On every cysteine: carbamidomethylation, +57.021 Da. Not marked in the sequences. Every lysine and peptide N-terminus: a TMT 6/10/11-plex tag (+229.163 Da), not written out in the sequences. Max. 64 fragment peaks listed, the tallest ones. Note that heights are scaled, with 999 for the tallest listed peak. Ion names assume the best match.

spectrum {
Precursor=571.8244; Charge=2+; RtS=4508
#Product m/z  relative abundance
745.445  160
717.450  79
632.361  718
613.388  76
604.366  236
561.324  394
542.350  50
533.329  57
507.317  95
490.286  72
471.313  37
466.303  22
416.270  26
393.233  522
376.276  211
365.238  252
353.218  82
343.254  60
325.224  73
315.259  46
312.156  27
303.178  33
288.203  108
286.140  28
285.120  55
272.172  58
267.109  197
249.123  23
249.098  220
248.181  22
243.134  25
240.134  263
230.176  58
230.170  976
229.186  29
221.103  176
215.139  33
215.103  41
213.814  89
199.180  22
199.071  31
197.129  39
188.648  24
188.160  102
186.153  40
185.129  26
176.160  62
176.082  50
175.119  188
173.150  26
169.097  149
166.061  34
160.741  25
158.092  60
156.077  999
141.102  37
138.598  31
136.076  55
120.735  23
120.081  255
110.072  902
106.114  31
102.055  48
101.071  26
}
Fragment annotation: 156.077 is y1+ +H; 285.120 is y2+ +E; 393.233 is b1+ +Y; 490.286 is b2+ +P; 561.324 is b3+ +A; 632.361 is b4+ +A; 745.445 is b5+ +L; 267.109 is y2-H2O+; 365.238 is a1+; 533.329 is a3+; 604.366 is a4+; 717.450 is a5+; 141.102 is PA-CO internal; 169.097 is PA internal; 185.129 is AL internal; 215.139 is LE-CO internal; 240.134 is PAA internal; 243.134 is LE internal; 353.218 is PAAL internal; 466.303 is PAALL internal; 102.055 is Imm-E; 110.072 is Imm-H; 136.076 is Imm-Y; 230.170 is tag ion
Possible identities:
#1 YPAALLEH (confident)
Modified residues: only the fixed ones
Molecular formula: C51[13C]4H84N11[15N]O14
Calculated monoisotopic mass: 1141.6334 Da
Error: +0.7 ppm
Matched intensity: 71%
Bond coverage: 7 of 7
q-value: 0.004
Source protein: DNA replication licensing factor MCM4 (dpa, Q26454)
Species: Drosophila melanogaster
Measured neutral mass: 1141.634 Da
Specificity: one end was not made by the enzyme

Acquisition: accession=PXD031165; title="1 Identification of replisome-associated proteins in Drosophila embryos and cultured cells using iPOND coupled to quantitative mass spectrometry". The sample under study is from Drosophila melanogaster. Sample details: material: whole embryos; time: 3-5 h after egg laying (post-MZT); extract: iPOND streptavidin pull-down of EdU-labelled nascent chromatin; multiplexed conditions: EdU pulse and thymidine chase replicates. Protease for the digest: trypsin. Fragmentation type: HCD.